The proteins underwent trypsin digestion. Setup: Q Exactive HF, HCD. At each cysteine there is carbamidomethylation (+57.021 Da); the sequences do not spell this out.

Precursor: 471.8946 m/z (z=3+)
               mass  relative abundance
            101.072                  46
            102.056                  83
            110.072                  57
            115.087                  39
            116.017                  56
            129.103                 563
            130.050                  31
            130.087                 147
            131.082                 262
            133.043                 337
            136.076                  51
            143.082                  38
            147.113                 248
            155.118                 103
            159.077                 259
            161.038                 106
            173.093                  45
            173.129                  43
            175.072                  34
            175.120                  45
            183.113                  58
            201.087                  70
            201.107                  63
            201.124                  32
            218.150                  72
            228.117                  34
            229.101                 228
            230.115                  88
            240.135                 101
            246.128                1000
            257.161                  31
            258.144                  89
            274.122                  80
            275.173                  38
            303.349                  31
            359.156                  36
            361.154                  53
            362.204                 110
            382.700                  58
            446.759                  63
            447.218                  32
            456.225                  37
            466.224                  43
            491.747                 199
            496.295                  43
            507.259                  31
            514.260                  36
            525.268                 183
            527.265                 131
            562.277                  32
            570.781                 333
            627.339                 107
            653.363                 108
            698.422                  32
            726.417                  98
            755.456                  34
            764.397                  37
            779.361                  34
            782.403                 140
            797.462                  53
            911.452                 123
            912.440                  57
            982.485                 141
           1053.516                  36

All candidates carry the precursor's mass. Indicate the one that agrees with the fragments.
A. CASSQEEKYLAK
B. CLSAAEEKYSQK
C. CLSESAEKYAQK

CLSAAEEKYSQK, option B. Per candidate, the matched b and y ions number 2 for A, 15 for B and 7 for C.

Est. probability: 99%
Annotation: immonium Q (101.07) | immonium E (102.06) | internal-AA-CO (115.09) | y1-H2O (129.10) | y1-NH3 (130.09) | internal-SA-CO (131.08) | a1 (133.04) | immonium Y (136.08) | internal-AA (143.08) | y1 (147.11) | internal-SA (159.08) | y3-NH3²⁺ (173.09) | internal-LS-CO (173.13) | internal-LS-H2O (183.11) | internal-AE (201.09) | internal-LS (201.12) | internal-SAA (230.12) | a2 (246.13) | y2-H2O (257.16) | y2-NH3 (258.14) | b2 (274.12) | y2 (275.17) | internal-SAAE (359.16) | b3 (361.15) | y3 (362.20) | y6-H2O²⁺ (382.70) | y7-H2O²⁺ (447.22) | y7²⁺ (456.23) | prec-NH3³⁺ (466.22) | y8²⁺ (491.75) | y4-H2O (507.26) | y4 (525.27) | y9²⁺ (527.27) | y10²⁺ (570.78) | y5 (653.36) | y6-H2O (764.40) | y6 (782.40) | y7 (911.45) | y8 (982.49) | y9 (1053.52)